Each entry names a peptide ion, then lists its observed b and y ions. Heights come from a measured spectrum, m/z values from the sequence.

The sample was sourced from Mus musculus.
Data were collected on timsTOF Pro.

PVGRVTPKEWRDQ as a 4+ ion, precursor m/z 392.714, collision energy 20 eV
  (1059.52,392) y8
  (861.42,163) y6
  (733.33,1000) y5
  (686.36,253) y11 2+
  (610.37,410) b6
  (604.28,783) y4
  (509.32,325) b5
  (479.74,374) y7 2+
  (418.26,422) b8 2+
  (418.20,295) y3
  (305.69,470) b6 2+
  (302.65,626) y4 2+

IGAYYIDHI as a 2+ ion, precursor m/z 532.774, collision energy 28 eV
  (951.46,795) y8
  (933.45,102) b8
  (894.44,557) y7
  (823.40,136) y6
  (660.34,852) y5
  (497.27,1000) y4
  (384.19,989) y3

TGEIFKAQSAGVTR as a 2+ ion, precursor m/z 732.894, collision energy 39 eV
  (1064.58,583) y10
  (1033.53,319) b10
  (917.52,302) y9
  (875.46,253) b8
  (789.42,934) y8
  (747.40,583) b7
  (718.38,1000) y7
  (676.37,368) b6
  (590.33,687) y6
  (548.27,275) b5
  (503.29,308) y5
  (432.26,319) y4
  (401.20,522) b4

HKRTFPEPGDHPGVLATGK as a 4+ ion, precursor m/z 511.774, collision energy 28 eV
  (870.45,604) b16 2+
  (742.45,549) y8
  (728.86,769) b13 2+
  (670.38,846) b5
  (651.82,945) b11 2+
  (645.39,802) y7
  (588.37,374) y6
  (583.29,637) b10 2+
  (574.81,615) y12 2+
  (489.30,220) y5
  (448.74,583) b7 2+
  (440.26,626) y9 2+
  (376.22,1000) y4
  (371.73,967) y8 2+
  (305.18,791) y3